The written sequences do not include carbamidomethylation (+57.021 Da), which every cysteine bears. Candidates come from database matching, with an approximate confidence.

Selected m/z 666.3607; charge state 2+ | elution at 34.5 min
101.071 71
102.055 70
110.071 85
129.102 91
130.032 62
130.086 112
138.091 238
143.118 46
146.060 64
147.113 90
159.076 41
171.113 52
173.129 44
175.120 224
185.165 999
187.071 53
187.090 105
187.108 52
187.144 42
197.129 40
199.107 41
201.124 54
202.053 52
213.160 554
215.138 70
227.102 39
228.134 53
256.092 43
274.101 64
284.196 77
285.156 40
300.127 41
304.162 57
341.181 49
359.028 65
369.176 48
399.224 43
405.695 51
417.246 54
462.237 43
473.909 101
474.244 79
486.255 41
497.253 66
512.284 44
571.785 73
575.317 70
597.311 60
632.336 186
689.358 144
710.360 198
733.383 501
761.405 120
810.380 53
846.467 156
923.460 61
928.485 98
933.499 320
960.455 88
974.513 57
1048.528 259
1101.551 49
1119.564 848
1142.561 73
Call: LVADSITSQLER
How sure: almost certain, 99%
Alternative assignments: none
Modified residues: none | Elemental formula: C56H98N16O21 | Calculated mass: 1330.7092 Da | Error: -1.8 ppm | Share of listed intensity explained: 64% | Bonds covered: 9 of 11 | Residues the ladder does not order: L1-V2, S8-Q9
Annotation:
101.071 71 imm Q
102.055 70 imm E
110.071 85 ?
129.102 91 ?
130.032 62 ?
130.086 112 ?
138.091 238 ?
143.118 46 int. VA-CO
146.060 64 ?
147.113 90 ?
159.076 41 int. AD-CO
171.113 52 int. VA
173.129 44 int. SI-CO
175.120 224 y1
185.165 999 a2
187.071 53 int. AD
187.090 105 ?
187.108 52 ?
187.144 42 int. IT-CO
197.129 40 int. IT-H2O
199.107 41 ?
201.124 54 int. SI
202.053 52 ?
213.160 554 b2
215.138 70 int. IT
227.102 39 ?
228.134 53 ?
256.092 43 int. ADS-H2O
274.101 64 int. ADS
284.196 77 b3
285.156 40 ?
300.127 41 ?
304.162 57 y2
341.181 49 ?
359.028 65 ?
369.176 48 ?
399.224 43 b4
405.695 51 ?
417.246 54 y3
462.237 43 ?
473.909 101 ?
474.244 79 ?
486.255 41 b5
497.253 66 ?
512.284 44 ?
571.785 73 ?
575.317 70 ?
597.311 60 ?
632.336 186 y5
689.358 144 ?
710.360 198 ?
733.383 501 y6
761.405 120 ?
810.380 53 ?
846.467 156 y7
923.460 61 ?
928.485 98 ?
933.499 320 y8
960.455 88 ?
974.513 57 ?
1048.528 259 y9
1101.551 49 y10-H2O
1119.564 848 y10
1142.561 73 ?

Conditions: Recorded for this sample: method: data-dependent acquisition. Proteins were subjected to digestion with trypsin. Peptide fragmentation: HCD.